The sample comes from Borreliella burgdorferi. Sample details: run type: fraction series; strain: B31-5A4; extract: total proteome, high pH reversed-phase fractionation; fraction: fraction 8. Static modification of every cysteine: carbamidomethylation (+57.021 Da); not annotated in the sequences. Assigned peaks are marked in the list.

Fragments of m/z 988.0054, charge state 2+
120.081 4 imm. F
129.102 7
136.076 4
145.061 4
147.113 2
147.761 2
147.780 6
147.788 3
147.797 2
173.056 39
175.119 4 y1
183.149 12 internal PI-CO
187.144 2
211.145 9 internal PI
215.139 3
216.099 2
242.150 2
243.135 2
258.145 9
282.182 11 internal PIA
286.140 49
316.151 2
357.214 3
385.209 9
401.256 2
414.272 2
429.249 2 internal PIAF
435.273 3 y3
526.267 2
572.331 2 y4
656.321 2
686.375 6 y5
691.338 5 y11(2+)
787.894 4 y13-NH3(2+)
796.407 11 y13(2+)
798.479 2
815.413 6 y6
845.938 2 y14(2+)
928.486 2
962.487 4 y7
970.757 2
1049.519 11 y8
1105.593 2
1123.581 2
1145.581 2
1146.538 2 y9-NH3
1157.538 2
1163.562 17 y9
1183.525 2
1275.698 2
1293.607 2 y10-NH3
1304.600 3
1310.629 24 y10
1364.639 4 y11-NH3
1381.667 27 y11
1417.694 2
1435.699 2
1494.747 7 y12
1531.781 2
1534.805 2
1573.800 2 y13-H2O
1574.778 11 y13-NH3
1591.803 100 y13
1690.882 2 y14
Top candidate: [Acetyl]-EIVPIAFNSFENHFLR
Probability correct: 99%
Other contenders: -
Modifications: acetylation on the N-terminus | Formula: C93H135N23O25 | Theoretical neutral mass: 1973.9999 Da | Precursor mass error: -1.9 ppm | Precursor neutral mass: 1973.996 Da